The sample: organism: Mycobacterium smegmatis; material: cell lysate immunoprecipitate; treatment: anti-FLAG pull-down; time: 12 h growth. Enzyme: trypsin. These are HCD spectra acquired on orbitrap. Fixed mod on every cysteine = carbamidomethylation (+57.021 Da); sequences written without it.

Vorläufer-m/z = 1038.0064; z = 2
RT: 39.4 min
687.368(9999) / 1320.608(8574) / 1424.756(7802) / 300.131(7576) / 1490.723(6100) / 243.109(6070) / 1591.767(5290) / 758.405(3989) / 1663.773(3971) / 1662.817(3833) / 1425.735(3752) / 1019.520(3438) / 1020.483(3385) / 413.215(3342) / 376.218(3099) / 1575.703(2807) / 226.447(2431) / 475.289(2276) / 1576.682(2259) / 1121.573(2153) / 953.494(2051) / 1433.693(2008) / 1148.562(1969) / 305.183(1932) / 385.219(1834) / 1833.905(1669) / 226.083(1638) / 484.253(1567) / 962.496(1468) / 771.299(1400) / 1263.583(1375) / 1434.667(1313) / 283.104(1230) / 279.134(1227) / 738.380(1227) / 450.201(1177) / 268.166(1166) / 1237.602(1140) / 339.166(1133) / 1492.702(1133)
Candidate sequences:
1. NQGLATGLGDEGGFAPDVAGTK	99%
Calculated monoisotopic mass: 2073.9967 Da | Mass error: +0.7 ppm | Share of listed intensity explained: 62% | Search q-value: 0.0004 | Order not shown by the fragments: N1-Q2, G13-F14, P16-D17, G20-K22
Fragment ions: y3+ at 305.18, y4+ at 376.22, y5+ at 475.29, y7+ at 687.37, y8+ at 758.41, y10+ at 962.50, y11+ at 1019.52, y12+ at 1148.56, y13+ at 1263.58, y14+ at 1320.61, y15+ at 1433.69, y16+ at 1490.72, y17+ at 1591.77, b2+ at 243.11, b3+ at 300.13, b4+ at 413.22, b5+ at 484.25, b2-NH3+ at 226.08, b3-NH3+ at 283.10, b8-NH3+ at 738.38, a4+ at 385.22